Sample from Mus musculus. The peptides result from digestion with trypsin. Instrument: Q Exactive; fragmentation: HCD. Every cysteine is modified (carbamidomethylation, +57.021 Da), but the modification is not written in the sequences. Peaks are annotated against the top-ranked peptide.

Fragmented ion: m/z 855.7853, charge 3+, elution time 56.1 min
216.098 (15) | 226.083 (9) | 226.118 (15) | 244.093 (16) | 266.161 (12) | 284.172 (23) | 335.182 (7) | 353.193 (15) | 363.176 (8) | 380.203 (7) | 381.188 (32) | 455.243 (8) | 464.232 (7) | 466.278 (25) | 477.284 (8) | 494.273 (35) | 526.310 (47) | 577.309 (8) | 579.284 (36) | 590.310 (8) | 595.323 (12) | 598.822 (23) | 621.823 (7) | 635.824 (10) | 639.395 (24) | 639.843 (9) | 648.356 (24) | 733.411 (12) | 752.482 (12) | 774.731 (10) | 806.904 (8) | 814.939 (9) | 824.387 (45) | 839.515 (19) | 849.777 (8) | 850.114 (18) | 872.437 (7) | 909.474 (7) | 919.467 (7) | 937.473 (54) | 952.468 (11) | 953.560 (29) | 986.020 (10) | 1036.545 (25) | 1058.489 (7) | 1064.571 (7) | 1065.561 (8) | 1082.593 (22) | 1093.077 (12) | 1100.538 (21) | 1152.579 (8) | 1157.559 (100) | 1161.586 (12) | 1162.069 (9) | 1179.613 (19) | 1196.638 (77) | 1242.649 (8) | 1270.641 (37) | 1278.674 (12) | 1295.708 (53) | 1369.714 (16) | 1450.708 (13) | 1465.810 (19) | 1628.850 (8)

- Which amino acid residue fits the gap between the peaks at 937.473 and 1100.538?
  Between the peaks lies a gap of 163.065, matching tyrosine (Y), for which the residue mass is 163.063.

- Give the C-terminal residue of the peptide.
  Lysine, written K.

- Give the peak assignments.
  284.172 y2; 526.310 y3; 639.395 y4; 752.482 y5; 839.515 y6; 953.560 y7; 477.284 y7++; 1082.593 y8; 1196.638 y9; 598.822 y9++; 1295.708 y10; 648.356 y10++; 1465.810 y12; 733.411 y12++; 814.939 y13++; 986.020 y17++; 1036.545 y18++; 1093.077 y19++; 381.188 b4; 494.273 b5; 595.323 b6; 824.387 b9; 937.473 b10; 1100.538 b11; 1157.559 b12; 579.284 b12++; 1270.641 b13; 635.824 b13++; 1369.714 b14; 806.904 b16++; 266.161 y2-H2O; 1065.561 y8-NH3; 1179.613 y9-NH3; 590.310 y9-NH3++; 1278.674 y10-NH3; 639.843 y10-NH3++; 226.118 b3-H2O; 363.176 b4-H2O; 577.309 b6-H2O; 919.467 b10-H2O; 353.193 a4; 466.278 a5; 909.474 a10; 1242.649 a13; 849.777 parent-H2O+++; 850.114 parent-NH3+++; 216.098 int TGG; 226.083 int NE-H2O; 244.093 int NE; 380.203 int K(+114.04)H

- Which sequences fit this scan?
  1. VGSHITGGDIYGIVNENSLIK(+114.04)HK (confidence 99%)

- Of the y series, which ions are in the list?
  y2, y3, y4, y5, y6, y7, y8, y9, y10, y12, y13, y17, y18 and y19.

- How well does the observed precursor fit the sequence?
  A theoretical m/z of 855.7855 puts the error at -0.2 ppm.